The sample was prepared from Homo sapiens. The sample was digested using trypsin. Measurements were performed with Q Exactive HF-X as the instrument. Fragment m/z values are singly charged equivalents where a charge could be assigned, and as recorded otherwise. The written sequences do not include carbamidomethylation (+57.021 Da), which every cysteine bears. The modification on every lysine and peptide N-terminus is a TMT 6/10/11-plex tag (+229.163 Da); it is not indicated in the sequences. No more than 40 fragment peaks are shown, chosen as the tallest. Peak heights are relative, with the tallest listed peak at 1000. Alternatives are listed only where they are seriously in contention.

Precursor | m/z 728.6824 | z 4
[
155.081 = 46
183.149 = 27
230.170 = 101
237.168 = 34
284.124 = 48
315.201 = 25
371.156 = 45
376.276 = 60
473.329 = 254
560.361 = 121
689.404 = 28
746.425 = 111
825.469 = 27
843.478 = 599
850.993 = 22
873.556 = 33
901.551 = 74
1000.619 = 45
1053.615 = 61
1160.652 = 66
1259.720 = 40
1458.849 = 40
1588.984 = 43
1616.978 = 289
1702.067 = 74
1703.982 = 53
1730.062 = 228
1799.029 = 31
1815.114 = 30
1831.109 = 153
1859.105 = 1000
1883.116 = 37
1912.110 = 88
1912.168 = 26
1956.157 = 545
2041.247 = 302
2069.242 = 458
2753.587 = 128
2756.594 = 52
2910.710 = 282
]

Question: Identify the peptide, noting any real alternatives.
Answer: KGQEVCVKIEPIPGESPK (99%)

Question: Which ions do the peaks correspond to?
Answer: 155.081 int. PG | 230.170 whole tag | 237.168 y2^2+ | 284.124 int. PGE | 371.156 int. PGES | 376.276 y1 | 473.329 y2 | 560.361 y3 | 689.404 y4 | 746.425 y5 | 825.469 y6-H2O | 843.478 y6 | 873.556 a4 | 901.551 b4 | 1000.619 b5 | 1053.615 y8 | 1160.652 b6 | 1259.720 b7 | 1588.984 a8 | 1616.978 b8 | 1702.067 a9 | 1730.062 b9 | 1831.109 a10 | 1859.105 b10 | 1912.110 y13 | 1956.157 b11 | 2041.247 a12 | 2069.242 b12

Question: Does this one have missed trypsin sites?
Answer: Missed cleavage count: 2; located after K1 and K8.

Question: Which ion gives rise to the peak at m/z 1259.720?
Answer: The signal at m/z 1259.720 corresponds to b7, namely the first 7 residues (KGQEVCV), charge 1+.